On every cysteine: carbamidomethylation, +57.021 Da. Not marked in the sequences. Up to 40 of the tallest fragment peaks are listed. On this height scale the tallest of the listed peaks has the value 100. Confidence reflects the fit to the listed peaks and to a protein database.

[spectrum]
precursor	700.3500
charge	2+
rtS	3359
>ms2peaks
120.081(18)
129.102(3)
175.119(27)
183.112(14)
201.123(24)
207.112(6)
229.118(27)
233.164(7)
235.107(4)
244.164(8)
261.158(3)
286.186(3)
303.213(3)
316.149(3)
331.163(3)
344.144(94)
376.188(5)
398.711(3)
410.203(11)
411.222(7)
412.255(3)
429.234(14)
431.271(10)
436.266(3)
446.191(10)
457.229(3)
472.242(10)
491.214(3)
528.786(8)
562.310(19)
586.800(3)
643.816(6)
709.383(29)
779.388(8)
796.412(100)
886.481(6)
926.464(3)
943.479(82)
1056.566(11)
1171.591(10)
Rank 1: LDDLFSFMQKR
Confidence in the match: 0.90
Could also be: none
Molecular formula: C63H98N16O18S
Mass error: -7.9 ppm
Intensity explained: 88%
Backbone bonds with an ion: 10 of 10
Precursor neutral mass: 1398.685 Da
Order not fixed by the main ion series: none
Fragment assignments:
* 796.412 = y6
* 344.144 = b3
* 943.479 = y7
* 709.383 = y5
* 229.118 = b2
* 175.119 = y1
* 201.123 = a2
* 562.310 = y4
* 120.081 = immonium F
* 429.234 = a4
* 1056.566 = y8
* 472.242 = y7++
* 431.271 = y3
* 1171.591 = y9
* 528.786 = y8++
* 779.388 = y6-NH3
* 233.164 = internal-LF-CO
* 643.816 = y10++
* 207.112 = internal-FS-CO
* 376.188 = internal-DLF
* 235.107 = internal-FS
* 261.158 = internal-LF
* 491.214 = internal-DDLF
* 303.213 = y2
* 316.149 = a3
* 926.464 = y7-NH3
* 457.229 = b4
* 286.186 = y2-NH3
* 398.711 = y6++

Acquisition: Organism(s): Homo sapiens. The experiment used HCD for fragmentation.